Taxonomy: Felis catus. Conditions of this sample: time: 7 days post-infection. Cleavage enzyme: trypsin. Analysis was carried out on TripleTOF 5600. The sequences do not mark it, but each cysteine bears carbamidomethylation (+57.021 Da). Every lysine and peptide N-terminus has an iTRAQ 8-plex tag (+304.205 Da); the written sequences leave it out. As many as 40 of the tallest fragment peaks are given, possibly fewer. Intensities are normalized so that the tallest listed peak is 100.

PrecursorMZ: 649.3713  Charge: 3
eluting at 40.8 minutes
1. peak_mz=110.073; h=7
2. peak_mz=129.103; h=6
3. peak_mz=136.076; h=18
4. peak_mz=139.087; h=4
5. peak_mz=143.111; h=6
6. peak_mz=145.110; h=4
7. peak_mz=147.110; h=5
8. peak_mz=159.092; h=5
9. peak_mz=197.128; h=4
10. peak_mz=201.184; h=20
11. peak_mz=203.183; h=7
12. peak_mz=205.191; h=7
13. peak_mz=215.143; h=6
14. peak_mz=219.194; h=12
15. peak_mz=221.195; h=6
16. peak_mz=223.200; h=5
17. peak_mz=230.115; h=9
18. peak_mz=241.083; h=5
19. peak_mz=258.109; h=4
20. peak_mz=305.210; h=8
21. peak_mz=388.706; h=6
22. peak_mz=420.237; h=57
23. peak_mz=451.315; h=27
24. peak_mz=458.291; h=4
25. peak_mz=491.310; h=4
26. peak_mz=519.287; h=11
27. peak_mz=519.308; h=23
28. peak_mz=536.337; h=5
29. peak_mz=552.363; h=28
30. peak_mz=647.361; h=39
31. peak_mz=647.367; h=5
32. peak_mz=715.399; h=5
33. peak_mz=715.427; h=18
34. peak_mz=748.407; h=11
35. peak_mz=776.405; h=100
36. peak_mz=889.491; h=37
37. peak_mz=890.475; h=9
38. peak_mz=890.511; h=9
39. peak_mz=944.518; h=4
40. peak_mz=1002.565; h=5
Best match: DVQELLTQYTK
Assignment confidence: confident
PTMs: only the fixed ones
Formula: C73[13C]14H144N20[15N]2O27
Calculated monoisotopic mass: 1945.0982 Da
Precursor error: -3.1 ppm
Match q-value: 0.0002
From protein: Signal recognition particle 54 kDa protein (SRP54, A0ABI7X0U8)
Protein positions: 438-448
Residues the ladder does not order: T7-Q8
Assigned peaks:
imm(Y): 136.076
int(QE): 258.109
cleaved tag: 305.210
b1: 420.237
y1: 451.315
a2: 491.310
b2: 519.308
y2: 552.363
b3: 647.367
y3: 715.427
a4: 748.407
b4: 776.405
b5: 889.491
y5: 944.518
b6: 1002.565